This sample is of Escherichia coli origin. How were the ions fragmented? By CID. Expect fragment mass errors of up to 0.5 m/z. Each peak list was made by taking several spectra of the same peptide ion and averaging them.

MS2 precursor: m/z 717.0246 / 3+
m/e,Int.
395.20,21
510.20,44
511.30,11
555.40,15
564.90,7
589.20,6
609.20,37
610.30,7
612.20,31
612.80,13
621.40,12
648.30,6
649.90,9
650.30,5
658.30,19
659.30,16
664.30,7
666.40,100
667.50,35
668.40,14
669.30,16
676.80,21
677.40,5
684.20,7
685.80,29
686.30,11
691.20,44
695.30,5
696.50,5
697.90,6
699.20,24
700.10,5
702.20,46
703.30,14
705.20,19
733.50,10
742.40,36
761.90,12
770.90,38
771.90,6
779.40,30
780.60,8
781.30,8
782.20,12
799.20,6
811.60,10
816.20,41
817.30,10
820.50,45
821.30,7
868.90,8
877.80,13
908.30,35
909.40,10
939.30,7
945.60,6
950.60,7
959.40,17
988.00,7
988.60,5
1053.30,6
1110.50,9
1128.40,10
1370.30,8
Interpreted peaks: y3 +YGR at 395.20, y4 +D at 510.20, y5 +V at 609.20, y6 +G at 666.40, y7 +L at 779.40, y8 +E at 908.30, b5 at 589.20, b6 +I at 702.20, b7 +N at 816.20, b11 at 1128.40, b11^2 at 564.90, b12^2 +L at 621.40, b13^2 +E at 685.80, b14^2 +L at 742.40, b15^2 +G at 770.90, b16^2 +V at 820.50, b17^2 +D at 877.80, b18^2 +Y at 959.40, b19^2 +G at 988.00, y6-18 at 648.30, y13-18^2 at 658.30, b6-18 at 684.20, b11-18 at 1110.50, b12-18^2 at 612.20, b13-18^2 at 676.80, b14-18^2 at 733.50, b15-18^2 at 761.90, b16-18^2 at 811.60, b17-18^2 at 868.90, b18-18^2 at 950.60, y4 iso1 at 511.30, y5 iso1 at 610.30, b6 iso1 at 703.30, y7 iso1 at 780.60, b7 iso1 at 817.30, y8 iso1 at 909.40
Best match: LAQM[Oxidation]EINPGGTLELGVDYGR (confidence 99%)
Modified residues: oxidation on M4
Matched intensity: 70%
Cleavages seen: 12 of 19
From protein: Maltoporin (lamB, P02943)
Residues: 201-220